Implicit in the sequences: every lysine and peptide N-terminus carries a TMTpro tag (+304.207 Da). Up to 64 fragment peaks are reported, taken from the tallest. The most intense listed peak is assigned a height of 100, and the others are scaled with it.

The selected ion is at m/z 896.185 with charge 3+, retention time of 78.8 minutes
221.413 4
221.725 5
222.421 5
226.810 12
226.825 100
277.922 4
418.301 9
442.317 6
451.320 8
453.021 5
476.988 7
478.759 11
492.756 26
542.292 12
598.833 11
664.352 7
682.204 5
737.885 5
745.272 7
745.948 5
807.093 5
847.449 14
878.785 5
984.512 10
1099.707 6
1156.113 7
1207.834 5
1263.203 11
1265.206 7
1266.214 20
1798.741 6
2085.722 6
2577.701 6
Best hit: IEQGDHVIMFLTDKK [high, 99%]
Modified residues: only the fixed ones | Chemical formula: C103[13C]21H203N23[15N]6O33S | Monoisotopic mass: 2685.5345 Da | Cleavages seen: 10 of 14 | Order not shown by the fragments: E2-D5, T12-D13
What each peak is:
m/z 451.320: y1
m/z 442.317: y2^2
m/z 1099.707: y4
m/z 745.948: y7^2
m/z 418.301: b1
m/z 847.449: b5
m/z 984.512: b6
m/z 492.756: b6^2
m/z 542.292: b7^2
m/z 598.833: b8^2
m/z 664.352: b9^2
m/z 737.885: b10^2

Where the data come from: Cleavage enzyme: trypsin. Mass spectrometer: Orbitrap Fusion Lumos.